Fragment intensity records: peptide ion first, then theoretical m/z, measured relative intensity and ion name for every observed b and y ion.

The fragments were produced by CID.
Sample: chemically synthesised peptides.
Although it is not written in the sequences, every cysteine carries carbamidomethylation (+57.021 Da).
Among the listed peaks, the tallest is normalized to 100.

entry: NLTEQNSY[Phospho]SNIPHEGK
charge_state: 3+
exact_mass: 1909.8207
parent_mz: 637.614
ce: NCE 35
ms2:
- [228.13, 6.00, "b2"]
- [284.15, 1.00, "y5++"]
- [329.18, 2.00, "b3"]
- [441.23, 2.00, "y8++"]
- [562.74, 3.00, "y9++"]
- [567.29, 18.99, "y5"]
- [586.28, 1.00, "b5"]
- [606.26, 4.00, "y10++"]
- [663.28, 4.00, "y11++"]
- [727.31, 4.00, "y12++"]
- [791.83, 9.00, "y13++"]
- [842.35, 100.00, "y14++"]
- [854.35, 3.00, "b14++"]
- [881.45, 2.00, "y8"]
- [882.86, 2.00, "b15++"]
- [898.90, 1.00, "y15++"]
- [1117.42, 2.00, "b9"]
- [1231.46, 1.00, "b10"]

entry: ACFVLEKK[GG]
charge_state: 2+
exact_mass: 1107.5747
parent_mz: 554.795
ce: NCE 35
ms2:
- [232.08, 35.01, "b2"]
- [261.16, 7.00, "y1"]
- [316.19, 3.00, "y4++"]
- [365.73, 1.00, "y5++"]
- [379.14, 36.01, "b3"]
- [389.25, 33.01, "y2"]
- [424.72, 2.00, "b7++"]
- [439.26, 9.00, "y6++"]
- [478.21, 27.00, "b4"]
- [518.29, 60.99, "y3"]
- [519.28, 30.00, "y7++"]
- [591.30, 17.00, "b5"]
- [631.38, 83.01, "y4"]
- [720.34, 16.00, "b6"]
- [730.45, 54.98, "y5"]
- [848.43, 3.00, "b7"]
- [877.51, 100.00, "y6"]

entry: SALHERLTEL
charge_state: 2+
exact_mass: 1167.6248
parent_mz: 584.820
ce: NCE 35
ms2:
- [261.14, 3.00, "y2"]
- [272.16, 2.00, "b3"]
- [347.69, 2.00, "b6++"]
- [362.19, 5.00, "y3"]
- [380.71, 1.00, "y6++"]
- [404.23, 5.00, "b7++"]
- [409.22, 12.00, "b4"]
- [449.24, 75.98, "y7++"]
- [454.75, 23.00, "b8++"]
- [475.28, 3.00, "y4"]
- [505.79, 46.00, "y8++"]
- [519.27, 100.00, "b9++"]
- [538.26, 13.00, "b5"]
- [541.30, 10.00, "y9++"]
- [631.38, 17.00, "y5"]
- [694.36, 8.00, "b6"]
- [760.42, 41.99, "y6"]
- [807.45, 18.99, "b7"]
- [897.48, 31.01, "y7"]
- [908.49, 16.00, "b8"]
- [1010.56, 4.00, "y8"]
- [1037.54, 4.00, "b9"]

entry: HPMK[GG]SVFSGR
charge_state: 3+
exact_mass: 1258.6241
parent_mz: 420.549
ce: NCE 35
ms2:
- [175.12, 6.00, "y1"]
- [232.14, 4.00, "y2"]
- [233.62, 8.00, "y4++"]
- [235.12, 12.00, "b2"]
- [283.16, 3.00, "y5++"]
- [304.65, 10.00, "b4++"]
- [319.17, 21.00, "y3"]
- [326.67, 4.00, "y6++"]
- [348.17, 12.00, "b5++"]
- [366.16, 6.00, "b3"]
- [397.70, 43.99, "b6++"]
- [447.74, 10.00, "y7++"]
- [466.24, 100.00, "y4"]
- [471.24, 16.00, "b7++"]
- [513.26, 10.00, "y8++"]
- [514.75, 6.00, "b8++"]
- [543.26, 5.00, "b9++"]
- [561.79, 18.01, "y9++"]
- [565.31, 35.01, "y5"]
- [608.30, 8.00, "b4"]
- [652.34, 5.00, "y6"]
- [695.33, 3.00, "b5"]
- [794.40, 2.00, "b6"]

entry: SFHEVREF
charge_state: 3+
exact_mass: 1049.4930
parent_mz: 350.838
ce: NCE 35
ms2:
- [166.09, 13.00, "y1"]
- [186.59, 2.00, "b3++"]
- [235.11, 4.00, "b2"]
- [251.11, 2.00, "b4++"]
- [300.64, 3.00, "b5++"]
- [372.17, 4.00, "b3"]
- [378.69, 6.00, "b6++"]
- [408.70, 35.01, "y6++"]
- [443.21, 24.00, "b7++"]
- [451.23, 15.00, "y3"]
- [482.24, 100.00, "y7++"]
- [501.21, 1.00, "b4"]
- [550.30, 3.00, "y4"]
- [679.34, 5.00, "y5"]

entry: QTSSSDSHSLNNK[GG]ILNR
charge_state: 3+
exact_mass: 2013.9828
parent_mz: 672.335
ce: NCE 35
ms2:
- [230.11, 3.00, "b2"]
- [289.16, 16.00, "y2"]
- [379.24, 9.00, "y5++"]
- [402.25, 39.99, "y3"]
- [415.67, 2.00, "b8++"]
- [436.26, 11.00, "y6++"]
- [491.21, 1.00, "b5"]
- [493.28, 11.00, "y7++"]
- [515.33, 56.01, "y4"]
- [549.82, 7.00, "y8++"]
- [572.75, 3.00, "b11++"]
- [593.34, 15.00, "y9++"]
- [606.24, 3.00, "b6"]
- [629.77, 4.00, "b12++"]
- [693.27, 1.00, "b7"]
- [705.38, 91.02, "y11++"]
- [750.84, 3.00, "b13++"]
- [757.47, 8.00, "y5"]
- [762.90, 25.00, "y12++"]
- [806.41, 31.01, "y13++"]
- [807.38, 2.00, "b14++"]
- [830.33, 3.00, "b8"]
- [849.93, 17.00, "y14++"]
- [863.92, 3.00, "b15++"]
- [871.51, 10.00, "y6"]
- [893.45, 100.00, "y15++"]
- [920.94, 2.00, "b16++"]
- [943.97, 8.00, "y16++"]
- [985.55, 15.00, "y7"]
- [1030.44, 1.00, "b10"]
- [1098.64, 4.00, "y8"]
- [1185.67, 4.00, "y9"]
- [1258.53, 2.00, "b12"]

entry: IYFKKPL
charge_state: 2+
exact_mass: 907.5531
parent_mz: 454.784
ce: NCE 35
ms2:
- [229.15, 10.00, "y2"]
- [276.66, 13.00, "b4++"]
- [277.15, 31.01, "b2"]
- [316.71, 11.00, "y5++"]
- [357.25, 14.00, "y3"]
- [389.24, 10.00, "b6++"]
- [398.24, 70.02, "y6++"]
- [424.22, 5.00, "b3"]
- [485.34, 13.00, "y4"]
- [552.32, 1.00, "b4"]
- [632.41, 100.00, "y5"]
- [680.41, 6.00, "b5"]
- [777.47, 3.00, "b6"]
- [795.48, 16.00, "y6"]

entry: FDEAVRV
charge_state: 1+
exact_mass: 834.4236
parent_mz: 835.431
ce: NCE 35
ms2:
- [263.10, 1.00, "b2"]
- [392.15, 1.00, "b3"]
- [444.29, 15.00, "y4"]
- [463.18, 4.00, "b4"]
- [562.25, 2.00, "b5"]
- [573.34, 100.00, "y5"]
- [718.35, 12.00, "b6"]

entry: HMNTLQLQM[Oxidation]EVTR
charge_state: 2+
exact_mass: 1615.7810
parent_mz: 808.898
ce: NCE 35
ms2:
- [269.11, 28.00, "b2"]
- [375.24, 8.00, "y3"]
- [383.15, 8.00, "b3"]
- [484.20, 8.00, "b4"]
- [504.28, 8.00, "y4"]
- [597.28, 28.00, "b5"]
- [651.31, 20.00, "y5"]
- [725.34, 36.01, "b6"]
- [740.37, 28.00, "y12++"]
- [779.37, 36.01, "y6"]
- [838.42, 24.00, "b7"]
- [892.46, 48.00, "y7"]
- [966.48, 16.00, "b8"]
- [1020.51, 68.02, "y8"]
- [1113.52, 8.00, "b9"]
- [1133.60, 32.01, "y9"]
- [1234.65, 36.01, "y10"]
- [1242.56, 12.00, "b10"]
- [1341.63, 12.00, "b11"]
- [1348.69, 100.00, "y11"]
- [1442.68, 8.00, "b12"]
- [1479.73, 20.00, "y12"]

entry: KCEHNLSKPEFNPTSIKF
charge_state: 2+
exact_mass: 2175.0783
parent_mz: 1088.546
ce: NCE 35
ms2:
- [407.27, 3.85, "y3"]
- [418.18, 5.77, "b3"]
- [494.30, 5.77, "y4"]
- [547.77, 5.77, "b9++"]
- [555.23, 7.69, "b4"]
- [612.30, 15.38, "b10++"]
- [654.35, 3.85, "y11++"]
- [669.28, 9.61, "b5"]
- [685.83, 3.85, "b11++"]
- [692.40, 19.23, "y6"]
- [697.87, 38.45, "y12++"]
- [742.85, 7.69, "b12++"]
- [754.41, 5.77, "y13++"]
- [782.36, 23.07, "b6"]
- [791.38, 23.07, "b13++"]
- [806.44, 17.31, "y7"]
- [869.39, 32.69, "b7"]
- [879.96, 3.85, "y15++"]
- [885.42, 15.38, "b15++"]
- [941.96, 100.00, "b16++"]
- [944.48, 19.23, "y16++"]
- [953.51, 17.31, "y8"]
- [997.49, 88.48, "b8"]
- [1006.01, 92.29, "b17++"]
- [1024.50, 94.24, "y17++"]
- [1179.60, 78.86, "y10"]
- [1223.58, 11.54, "b10"]
- [1307.70, 19.23, "y11"]
- [1370.65, 7.69, "b11"]
- [1394.73, 23.07, "y12"]
- [1484.70, 38.45, "b12"]
- [1507.82, 11.54, "y13"]
- [1621.86, 5.77, "y14"]
- [1682.80, 3.85, "b14"]
- [1758.92, 11.54, "y15"]
- [1882.91, 5.77, "b16"]